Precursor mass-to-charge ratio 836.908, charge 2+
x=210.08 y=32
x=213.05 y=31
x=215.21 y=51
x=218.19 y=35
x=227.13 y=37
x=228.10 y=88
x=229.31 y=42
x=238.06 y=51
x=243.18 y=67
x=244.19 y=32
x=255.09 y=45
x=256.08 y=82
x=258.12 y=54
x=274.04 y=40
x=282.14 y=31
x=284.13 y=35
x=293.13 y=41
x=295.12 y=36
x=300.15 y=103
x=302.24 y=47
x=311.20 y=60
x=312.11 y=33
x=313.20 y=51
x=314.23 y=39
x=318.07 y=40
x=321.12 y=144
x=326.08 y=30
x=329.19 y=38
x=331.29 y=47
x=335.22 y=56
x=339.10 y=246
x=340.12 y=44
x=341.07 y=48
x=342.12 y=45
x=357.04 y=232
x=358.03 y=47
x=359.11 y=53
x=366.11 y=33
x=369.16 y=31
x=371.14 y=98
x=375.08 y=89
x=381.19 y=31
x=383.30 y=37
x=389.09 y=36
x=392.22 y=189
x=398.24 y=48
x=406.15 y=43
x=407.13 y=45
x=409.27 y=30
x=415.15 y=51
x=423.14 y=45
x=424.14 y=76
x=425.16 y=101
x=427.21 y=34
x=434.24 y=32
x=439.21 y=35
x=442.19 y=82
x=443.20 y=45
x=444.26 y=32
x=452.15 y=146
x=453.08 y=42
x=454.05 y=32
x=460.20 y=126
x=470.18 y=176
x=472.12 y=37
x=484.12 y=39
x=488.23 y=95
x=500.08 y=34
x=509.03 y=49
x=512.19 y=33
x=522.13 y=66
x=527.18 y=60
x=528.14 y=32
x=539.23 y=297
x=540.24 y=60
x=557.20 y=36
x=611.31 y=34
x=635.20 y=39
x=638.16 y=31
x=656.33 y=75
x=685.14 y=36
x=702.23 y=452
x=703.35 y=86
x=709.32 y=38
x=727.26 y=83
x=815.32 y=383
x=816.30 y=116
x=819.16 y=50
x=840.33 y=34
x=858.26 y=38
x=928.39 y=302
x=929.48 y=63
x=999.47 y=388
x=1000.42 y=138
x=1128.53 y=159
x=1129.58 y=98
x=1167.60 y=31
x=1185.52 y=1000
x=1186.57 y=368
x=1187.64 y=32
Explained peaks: 256.08 (b3-H2O); 274.04 (b3); 318.07 (y2-NH3); 335.22 (y2); 357.04 (b4-H2O); 358.03 (b4-H2O M+1); 375.08 (b4); 392.22 (y3); 460.20 (a5); 470.18 (b5-H2O); 488.23 (b5); 522.13 (y4-NH3); 527.18 (b6-H2O); 539.23 (y4); 540.24 (y4 M+1); 656.33 (b7-H2O); 702.23 (y5); 703.35 (y5 M+1); 727.26 (b8-H2O); 815.32 (y6); 816.30 (y6 M+1); 840.33 (b9-H2O); 928.39 (y7); 929.48 (y7 M+1); 999.47 (y8); 1000.42 (y8 M+1); 1128.53 (y9); 1129.58 (y9 M+1); 1167.60 (y10-H2O); 1185.52 (y10); 1186.57 (y10 M+1)
Peptide: EGSTLGEALLYFGC[+57.0215]R
Conf.: very strong, 99%
Modifications: carbamidomethylation on C14
Chemical formula: C73H113N19O24S
Explained intensity: 61%
Bond coverage: 11 of 14
Protein: Bifunctional cytochrome P450/NADPH--P450 reductase 2 (cypB, O08336)
Species: Bacillus subtilis
Residues whose order the peaks leave open: E1-S3, C14-R15

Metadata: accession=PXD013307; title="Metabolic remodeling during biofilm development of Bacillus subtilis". Organism(s): Bacillus subtilis subsp. subtilis NCIB 3610 = ATCC 6051 = DSM 10. Experimental condition: strain: NCIB 3610; material: pellicle biofilm cells; time: 28 h. Digest: trypsin. Fragmentation technique: HCD. MS2 resolution: low (0.5 m/z tolerance).